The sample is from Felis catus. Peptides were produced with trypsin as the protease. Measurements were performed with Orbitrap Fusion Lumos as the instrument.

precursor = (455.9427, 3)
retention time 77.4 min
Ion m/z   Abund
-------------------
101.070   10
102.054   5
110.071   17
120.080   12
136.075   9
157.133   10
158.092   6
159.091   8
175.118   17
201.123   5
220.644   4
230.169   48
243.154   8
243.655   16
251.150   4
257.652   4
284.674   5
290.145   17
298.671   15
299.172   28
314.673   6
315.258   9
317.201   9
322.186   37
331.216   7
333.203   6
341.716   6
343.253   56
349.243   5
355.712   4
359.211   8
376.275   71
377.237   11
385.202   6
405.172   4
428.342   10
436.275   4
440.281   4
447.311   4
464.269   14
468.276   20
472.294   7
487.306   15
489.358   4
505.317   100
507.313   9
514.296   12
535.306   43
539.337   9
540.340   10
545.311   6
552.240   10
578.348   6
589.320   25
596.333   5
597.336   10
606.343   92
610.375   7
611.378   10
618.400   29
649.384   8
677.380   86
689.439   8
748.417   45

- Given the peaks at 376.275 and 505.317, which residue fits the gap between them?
  Taking the difference yields 129.042, in agreement with glutamate (E), residue mass 129.043.

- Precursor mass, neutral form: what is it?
  Neutral mass = 3 × (m/z − 1.00728) = 1364.806 Da.

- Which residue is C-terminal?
  Lysine, symbol K.

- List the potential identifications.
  {"(+229.16)-SFAAAAIEK(+229.16)": "near certain, 99%"}

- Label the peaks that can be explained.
  immonium E at 102.054; immonium F at 120.080; intact tag at 230.169; b1 at 317.201; y1 at 376.275; a2 at 436.275; b2 at 464.269; y2-H2O at 487.306; y2 at 505.317; a3 at 507.313; b3 at 535.306; a4 at 578.348; b4 at 606.343; y3 at 618.400; a5 at 649.384; b5 at 677.380; y4 at 689.439; b6 at 748.417

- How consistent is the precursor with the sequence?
  Calculated m/z: 455.9429; error: -0.5 ppm.